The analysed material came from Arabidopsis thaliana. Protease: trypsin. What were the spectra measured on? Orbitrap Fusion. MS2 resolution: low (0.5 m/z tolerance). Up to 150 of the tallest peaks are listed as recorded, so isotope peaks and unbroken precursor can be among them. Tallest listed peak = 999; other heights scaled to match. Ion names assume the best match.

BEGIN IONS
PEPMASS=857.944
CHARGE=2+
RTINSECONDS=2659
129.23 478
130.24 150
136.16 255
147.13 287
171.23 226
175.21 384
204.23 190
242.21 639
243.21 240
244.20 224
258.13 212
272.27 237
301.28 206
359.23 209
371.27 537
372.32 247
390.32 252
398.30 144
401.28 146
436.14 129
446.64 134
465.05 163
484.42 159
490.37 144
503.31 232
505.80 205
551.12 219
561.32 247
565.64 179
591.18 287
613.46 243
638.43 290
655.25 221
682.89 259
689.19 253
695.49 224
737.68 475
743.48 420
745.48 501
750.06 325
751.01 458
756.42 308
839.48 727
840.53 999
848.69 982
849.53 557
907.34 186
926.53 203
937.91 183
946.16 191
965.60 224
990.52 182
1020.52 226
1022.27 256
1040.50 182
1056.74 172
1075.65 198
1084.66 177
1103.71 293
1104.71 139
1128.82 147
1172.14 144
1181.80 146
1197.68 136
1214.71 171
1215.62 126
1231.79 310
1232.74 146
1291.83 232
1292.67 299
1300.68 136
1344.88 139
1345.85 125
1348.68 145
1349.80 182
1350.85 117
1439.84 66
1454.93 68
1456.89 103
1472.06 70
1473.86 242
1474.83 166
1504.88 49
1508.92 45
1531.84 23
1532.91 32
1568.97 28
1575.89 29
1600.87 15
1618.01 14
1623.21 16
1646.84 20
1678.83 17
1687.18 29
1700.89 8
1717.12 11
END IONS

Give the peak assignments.
848.69	p-H2O++
242.21	b(2)
371.27	b(3)
129.23	y(1)-H2O
737.68	y(12)++
743.48	y(6)-NH3
1231.79	y(10)
1103.71	y(9)
147.13	y(1)
390.32	y(3)
613.46	y(5)-H2O
1473.86	y(12)
503.31	y(4)
258.13	y(2)-H2O
1084.66	b(9)
1214.71	y(10)-NH3
1474.83	y(12) isotope
484.42	b(4)
1232.74	y(10) isotope
1104.71	y(9) isotope
1344.88	y(11)
1215.62	y(10)-NH3 isotope
1345.85	y(11) isotope
1456.89	y(12)-NH3
1439.84	b(12)
1568.97	b(13)

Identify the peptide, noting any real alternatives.
LQEIQDDLEKINEK
Posterior probability: 99%

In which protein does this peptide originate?
NAP1-related protein 1 (NRP1, Q9CA59), residues 34 to 47 (shared; other genes: 4).

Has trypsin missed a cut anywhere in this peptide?
Cleavage was missed after K10, for a total of 1.

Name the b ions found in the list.
b2, b3, b4, b9, b12 and b13.